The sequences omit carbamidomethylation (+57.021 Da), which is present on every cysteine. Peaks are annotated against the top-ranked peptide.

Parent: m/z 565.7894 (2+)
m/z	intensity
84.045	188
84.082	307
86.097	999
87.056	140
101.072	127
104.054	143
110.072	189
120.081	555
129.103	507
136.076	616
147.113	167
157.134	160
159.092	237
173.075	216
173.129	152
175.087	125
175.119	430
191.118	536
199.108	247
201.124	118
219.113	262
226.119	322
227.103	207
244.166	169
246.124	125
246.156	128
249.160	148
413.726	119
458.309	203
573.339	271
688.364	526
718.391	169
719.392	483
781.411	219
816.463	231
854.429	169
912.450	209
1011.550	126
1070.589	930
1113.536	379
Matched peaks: 84.082 is imm(K-NH3), 86.097 is imm(L/I), 104.054 is imm(M), 120.081 is imm(F), 129.103 is y1-H2O, 136.076 is imm(Y), 147.113 is y1, 191.118 is a2, 219.113 is b2, 244.166 is y2, 781.411 is y7, 912.450 is y8
Peptide matches:
1. AFMSYLSSPK | 90%
PTMs: none
Calculated mass: 1129.5478 Da
Error: +14.6 ppm
Explained intensity: 41%
Organism: Sordaria macrospora

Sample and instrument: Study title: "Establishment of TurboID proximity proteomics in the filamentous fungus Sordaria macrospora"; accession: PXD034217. Derived from Sordaria macrospora. Sample conditions: material: mycelium; medium: Sordaria Westergaard's medium with 50 nM biotin and 40 mg/L arginine; time: 4 days growth; treatment: biotin boost 10 µM, 30 min; extract: biotin affinity purification (Strep-Tactin). The proteins had been digested by trypsin. Mass spectrometer: Q Exactive HF. Fragment peaks have been charge-reduced to 1+ wherever their charge could be determined.